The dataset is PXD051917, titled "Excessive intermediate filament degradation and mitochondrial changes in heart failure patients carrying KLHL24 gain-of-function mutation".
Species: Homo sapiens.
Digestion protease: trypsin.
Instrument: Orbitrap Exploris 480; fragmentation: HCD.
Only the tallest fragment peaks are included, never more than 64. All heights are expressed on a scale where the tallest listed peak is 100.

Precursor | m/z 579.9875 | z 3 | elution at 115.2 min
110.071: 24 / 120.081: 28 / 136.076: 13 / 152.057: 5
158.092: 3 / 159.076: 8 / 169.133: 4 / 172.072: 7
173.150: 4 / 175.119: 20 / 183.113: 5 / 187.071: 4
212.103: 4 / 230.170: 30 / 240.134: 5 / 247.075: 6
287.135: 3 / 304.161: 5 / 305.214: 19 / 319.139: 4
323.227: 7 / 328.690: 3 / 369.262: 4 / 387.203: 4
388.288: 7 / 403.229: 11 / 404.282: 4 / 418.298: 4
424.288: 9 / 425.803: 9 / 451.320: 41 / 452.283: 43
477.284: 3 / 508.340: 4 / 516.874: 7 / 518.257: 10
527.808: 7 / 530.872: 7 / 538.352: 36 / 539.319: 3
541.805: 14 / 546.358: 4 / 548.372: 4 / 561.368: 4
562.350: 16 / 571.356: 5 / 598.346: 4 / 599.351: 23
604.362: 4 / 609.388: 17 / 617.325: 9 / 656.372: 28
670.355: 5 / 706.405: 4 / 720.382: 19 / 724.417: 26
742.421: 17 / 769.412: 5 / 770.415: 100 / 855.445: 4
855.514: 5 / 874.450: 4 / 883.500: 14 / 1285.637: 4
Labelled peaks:
y1 +K[TMTpro]	451.320
y2 +S	538.352
y3 +A	609.388
y4 +D	724.417
b1 +[TMTpro]-F	452.283
b2 +F	599.351
b3 +G	656.372
b4 +N	770.415
b5 +L	883.500
y4-H2O	706.405
a1	424.288
a2	571.356
a4	742.421
int AS	159.076
int GN	172.072
int DA	187.071
int MD	247.075
int FGN	319.139
imm F	120.081
whole tag	305.214
Leading candidate: [TMTpro]-FFGNLMDASK[TMTpro] [high]
Modifications: a TMTpro tag on the N-terminus and a TMTpro tag on K10; Formula: C67[13C]14H126N14[15N]4O21S; Theoretical neutral mass: 1736.9417 Da; Precursor error: -0.6 ppm; Explained intensity: 57%; Bonds covered: 9 of 9; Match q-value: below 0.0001; From protein: Phosphoglucomutase-1 (PGM1, P36871); Residues the ladder does not order: none